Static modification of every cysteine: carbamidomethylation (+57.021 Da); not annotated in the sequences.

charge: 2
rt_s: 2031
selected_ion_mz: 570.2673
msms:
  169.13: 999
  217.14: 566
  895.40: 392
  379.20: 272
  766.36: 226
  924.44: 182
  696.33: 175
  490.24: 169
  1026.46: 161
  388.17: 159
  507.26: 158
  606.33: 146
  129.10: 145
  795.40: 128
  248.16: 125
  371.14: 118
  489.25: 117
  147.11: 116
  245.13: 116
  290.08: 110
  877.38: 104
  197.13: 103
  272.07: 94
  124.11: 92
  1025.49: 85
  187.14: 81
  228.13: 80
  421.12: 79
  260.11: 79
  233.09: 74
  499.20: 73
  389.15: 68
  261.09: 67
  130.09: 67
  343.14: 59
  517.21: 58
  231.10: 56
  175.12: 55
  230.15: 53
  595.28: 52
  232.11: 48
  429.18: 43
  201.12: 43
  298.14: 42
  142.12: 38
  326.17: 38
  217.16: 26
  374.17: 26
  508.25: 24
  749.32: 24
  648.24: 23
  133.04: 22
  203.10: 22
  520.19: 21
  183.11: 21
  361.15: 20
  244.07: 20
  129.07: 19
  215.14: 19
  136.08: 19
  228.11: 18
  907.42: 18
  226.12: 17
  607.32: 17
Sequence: LMECVQMTK
ID confidence: firm
Modifications: only the fixed ones
Elemental formula: C46H82N12O15S3
Error: +1.4 ppm
Matched intensity: 58%
Bond coverage: 7 of 8
Protein: ATP-dependent 6-phosphofructokinase, liver type (PFKL, P17858)
Position in protein: 348-356
Organism: Homo sapiens
Peaks accounted for:
129.10	y1-18
130.09	y1-17
133.04	imm. C(cam)
147.11	y1
217.14	a2
228.13	int VQ
230.15	y2-18
232.11	int CV-28
233.09	int MT
245.13	b2
248.16	y2
260.11	int CV
261.09	int ME
272.07	int EC-18
290.08	int EC
371.14	int ECV-18
374.17	b3
379.20	y3
388.17	int CVQ
389.15	int ECV
421.12	int MEC
489.25	y4-18
490.24	y4-17
507.26	y4
517.21	int ECVQ
520.19	int MECV
606.33	y5
766.36	y6
877.38	y7-18
895.40	y7

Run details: This sample is of Homo sapiens origin. Fragment ions were generated by HCD.